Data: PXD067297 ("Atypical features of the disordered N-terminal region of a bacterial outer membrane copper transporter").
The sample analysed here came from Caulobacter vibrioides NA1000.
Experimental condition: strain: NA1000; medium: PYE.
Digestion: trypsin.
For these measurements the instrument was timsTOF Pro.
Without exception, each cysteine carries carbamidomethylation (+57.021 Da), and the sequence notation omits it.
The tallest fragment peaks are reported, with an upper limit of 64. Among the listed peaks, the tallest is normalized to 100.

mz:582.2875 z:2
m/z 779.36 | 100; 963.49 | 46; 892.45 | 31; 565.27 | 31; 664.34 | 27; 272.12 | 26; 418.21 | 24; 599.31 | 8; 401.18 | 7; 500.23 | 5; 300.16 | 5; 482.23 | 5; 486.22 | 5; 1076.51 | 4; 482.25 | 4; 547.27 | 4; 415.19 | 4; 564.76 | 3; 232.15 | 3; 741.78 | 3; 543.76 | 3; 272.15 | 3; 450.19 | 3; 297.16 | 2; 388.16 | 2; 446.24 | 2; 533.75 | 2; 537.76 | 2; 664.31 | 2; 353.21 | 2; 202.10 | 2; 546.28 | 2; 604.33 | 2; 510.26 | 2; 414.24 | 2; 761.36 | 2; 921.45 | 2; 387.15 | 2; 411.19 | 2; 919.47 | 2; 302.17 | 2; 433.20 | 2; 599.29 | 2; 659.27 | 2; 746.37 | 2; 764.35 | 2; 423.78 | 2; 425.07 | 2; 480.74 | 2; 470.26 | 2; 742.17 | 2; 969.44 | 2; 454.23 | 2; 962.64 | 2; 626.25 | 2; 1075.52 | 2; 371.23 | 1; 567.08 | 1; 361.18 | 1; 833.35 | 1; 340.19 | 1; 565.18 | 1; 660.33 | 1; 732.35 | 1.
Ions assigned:
361.18 → y_3 +EGR
418.21 → y_4 +G
565.27 → y_5 +F
664.34 → y_6 +V
779.36 → y_7 +D
892.45 → y_8 +I
963.49 → y_9 +A
482.25 → y_9²⁺
272.12 → b_3 +AEA
500.23 → b_5 +ID
599.31 → b_6 +V
746.37 → b_7 +F
401.18 → y_4-NH3
761.36 → y_7-H2O
1075.52 → y_10-NH3
537.76 → y_10-H2O²⁺
482.23 → b_5-H2O
What it could be:
* AEAIDVFGEGR - high, 99%
Calculated mass: 1162.5619 Da
Mass error: -1.2 ppm
Matched intensity: 75%
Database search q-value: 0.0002
Protein match: TonB dependent receptor (CCNA_03615, A0A0H3CDK2)
Protein positions: 387-397
Taxon: Caulobacter vibrioides
Precursor neutral mass: 1162.560 Da
Specificity: one end was not made by the enzyme
Stretches of unproven order: A1-E2, E9-R11